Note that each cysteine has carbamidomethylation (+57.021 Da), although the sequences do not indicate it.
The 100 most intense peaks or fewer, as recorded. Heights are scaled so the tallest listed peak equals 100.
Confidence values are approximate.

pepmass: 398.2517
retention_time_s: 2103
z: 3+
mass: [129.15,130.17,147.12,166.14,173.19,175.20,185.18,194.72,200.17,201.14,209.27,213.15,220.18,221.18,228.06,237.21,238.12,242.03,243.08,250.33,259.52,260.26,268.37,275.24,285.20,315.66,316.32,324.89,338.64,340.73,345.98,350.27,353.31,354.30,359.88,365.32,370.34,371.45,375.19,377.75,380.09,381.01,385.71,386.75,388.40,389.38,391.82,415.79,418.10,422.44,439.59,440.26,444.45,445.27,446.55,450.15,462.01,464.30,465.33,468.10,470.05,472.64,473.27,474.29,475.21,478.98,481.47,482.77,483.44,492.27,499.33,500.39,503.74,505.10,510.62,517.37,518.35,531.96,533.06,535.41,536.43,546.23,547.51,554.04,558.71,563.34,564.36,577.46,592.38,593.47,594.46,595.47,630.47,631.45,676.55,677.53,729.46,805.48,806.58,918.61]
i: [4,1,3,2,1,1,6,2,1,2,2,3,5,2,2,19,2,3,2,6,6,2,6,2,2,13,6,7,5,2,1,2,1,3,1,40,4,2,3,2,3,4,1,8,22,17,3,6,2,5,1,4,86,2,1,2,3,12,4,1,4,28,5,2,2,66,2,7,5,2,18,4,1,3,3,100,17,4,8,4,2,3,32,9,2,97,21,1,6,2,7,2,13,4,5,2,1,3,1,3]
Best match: VHINVIEIKK, 99%
Modifications: none
Molecular formula: C55H97N15O14
Calculated mass: 1191.7339 Da
Backbone bonds with an ion: 9 of 9
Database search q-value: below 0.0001
Protein match: Small ribosomal subunit protein uS3 (rpsC, A6QJ86)
Taxon: Staphylococcus aureus
Residues whose order the peaks leave open: none
Labelled peaks: 147.12 [y1], 237.21 [b2], 275.24 [y2], 315.66 [y5(2+)], 365.32 [y6(2+)], 370.34 [y3-H2O], 388.40 [y3], 422.44 [y7(2+)], 464.30 [b4], 465.33 [b4 M+1], 478.98 [y8(2+)], 499.33 [y4-H2O], 517.37 [y4], 518.35 [y4 M+1], 547.51 [y9(2+)], 563.34 [b5], 564.36 [b5 M+1], 630.47 [y5], 631.45 [y5 M+1], 676.55 [b6], 677.53 [b6 M+1], 805.48 [b7], 806.58 [b7 M+1], 918.61 [b8]

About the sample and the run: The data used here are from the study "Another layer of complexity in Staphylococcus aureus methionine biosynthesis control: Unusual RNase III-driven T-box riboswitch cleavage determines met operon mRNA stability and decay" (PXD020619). Taxon: Staphylococcus aureus subsp. aureus str. Newman. Sample details: strain: Newman; material: cells; medium: chemically defined medium without methionine; treatment: methionine addition after methionine deprivation; dose: 10 mM methionine; time: 240 min after methionine addition; method: Orbitrap Elite, label-free. Digestion of the proteins employed trypsin. For these spectra the fragmentation method was CID. Low-resolution MS/MS; allow 0.5 m/z on fragment masses.